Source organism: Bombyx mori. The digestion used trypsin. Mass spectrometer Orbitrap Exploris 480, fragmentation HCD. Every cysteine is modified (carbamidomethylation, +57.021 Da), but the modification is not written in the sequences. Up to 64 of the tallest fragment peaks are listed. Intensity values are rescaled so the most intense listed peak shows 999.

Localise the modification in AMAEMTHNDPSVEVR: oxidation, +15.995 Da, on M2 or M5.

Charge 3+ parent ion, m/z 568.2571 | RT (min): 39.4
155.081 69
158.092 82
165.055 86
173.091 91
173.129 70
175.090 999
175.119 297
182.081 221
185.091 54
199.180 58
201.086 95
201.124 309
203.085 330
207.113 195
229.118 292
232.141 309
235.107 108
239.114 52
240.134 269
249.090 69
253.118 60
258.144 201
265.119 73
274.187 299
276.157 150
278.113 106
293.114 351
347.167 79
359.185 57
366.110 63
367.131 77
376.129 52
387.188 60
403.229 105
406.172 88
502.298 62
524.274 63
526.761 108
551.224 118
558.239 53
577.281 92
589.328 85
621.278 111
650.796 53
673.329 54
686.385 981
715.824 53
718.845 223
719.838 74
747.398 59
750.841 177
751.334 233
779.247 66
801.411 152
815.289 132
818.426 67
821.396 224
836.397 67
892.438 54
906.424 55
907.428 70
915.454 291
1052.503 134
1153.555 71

Site: M5. Peptide: AMAEM[Oxidation]THNDPSVEVR. ion(s): b2 at 203.085, y11^2+ at 650.796 and y13^2+ at 750.841 | fits: M5 | does not fit: M2.

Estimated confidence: firm, 99%
Peaks accounted for: {"y1 +R": 175.12, "y2 +V": 274.19, "y3 +E": 403.23, "y4 +V": 502.30, "y5 +S": 589.33, "y6 +P": 686.39, "y7 +D": 801.41, "y8 +N": 915.45, "y9 +H": 1052.50, "y9^2+": 526.76, "y10 +T": 1153.56, "y10^2+": 577.28, "y11^2+ +M[Oxidation]": 650.80, "y13^2+ +AE": 750.84, "b2 +AM": 203.09, "y1-NH3": 158.09, "y13-CH4SO^2+": 718.85, "a2": 175.09, "internal-AE-CO": 173.09, "internal-PS": 185.09, "internal-AE": 201.09, "internal-VE-CO": 201.12, "internal-VE": 229.12, "internal-TH": 239.11, "internal-M[Oxidation]T": 249.09}